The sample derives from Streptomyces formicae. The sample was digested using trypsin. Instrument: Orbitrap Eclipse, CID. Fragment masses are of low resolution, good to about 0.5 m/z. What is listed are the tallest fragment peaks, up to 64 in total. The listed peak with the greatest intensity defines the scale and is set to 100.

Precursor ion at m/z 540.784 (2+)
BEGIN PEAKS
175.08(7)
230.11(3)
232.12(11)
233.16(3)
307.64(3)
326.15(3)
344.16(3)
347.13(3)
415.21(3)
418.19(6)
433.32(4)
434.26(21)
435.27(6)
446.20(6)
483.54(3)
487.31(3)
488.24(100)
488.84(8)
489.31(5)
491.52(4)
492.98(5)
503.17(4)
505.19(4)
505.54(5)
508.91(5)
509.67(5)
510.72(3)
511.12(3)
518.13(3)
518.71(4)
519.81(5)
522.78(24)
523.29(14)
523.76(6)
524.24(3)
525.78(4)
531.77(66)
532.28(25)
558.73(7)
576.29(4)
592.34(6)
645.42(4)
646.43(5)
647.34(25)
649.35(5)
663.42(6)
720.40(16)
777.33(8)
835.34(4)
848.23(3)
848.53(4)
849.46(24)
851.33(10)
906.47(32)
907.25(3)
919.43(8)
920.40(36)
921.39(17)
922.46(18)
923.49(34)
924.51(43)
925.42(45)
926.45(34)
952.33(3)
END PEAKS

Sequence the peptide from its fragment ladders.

The precursor at m/z 540.784, charge 2+, has a neutral mass of 1079.553 Da.

The y ions, taken from the C-terminus, build up from water plus a proton (19.018):
y1 175.08: +156.06 = R
y? 576.29: +401.21 = a stretch that the mass alone does not identify
y? 647.34: +71.05 = A
From the final y ion to the whole peptide (MH+): 433.22 = E with the terminal +304.21

The b-ion series, read from the N-terminus, with a start of 1.007 (one proton):
b1 434.26: +433.25 = E with the terminal +304.21
b3 592.34: +158.08 = a gap, perhaps A + S, or G + T
b4 649.35: +57.01 = G
b5 720.40: +71.05 = A
b6 777.33: +56.93 = G
b7 906.47: +129.14 = E
Last b -> MH+ - H2O (whole peptide): 156.08 = R

From b 592.34, y 576.29 and the neutral mass: 87.06 = S

The matched peptide reads [+304.2071]-EASGAGER and has a calculated mass of 1079.553 Da.

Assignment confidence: 0.99
Peak annotations: 175.08 -> y1, 576.29 -> y6, 647.34 -> y7, 434.26 -> b1, 592.34 -> b3, 649.35 -> b4, 720.40 -> b5, 777.33 -> b6, 906.47 -> b7, 344.16 -> y3-NH3, 415.21 -> y4-NH3, 487.31 -> b2-H2O, 531.77 -> p-H2O^2+, 435.27 -> b1 13C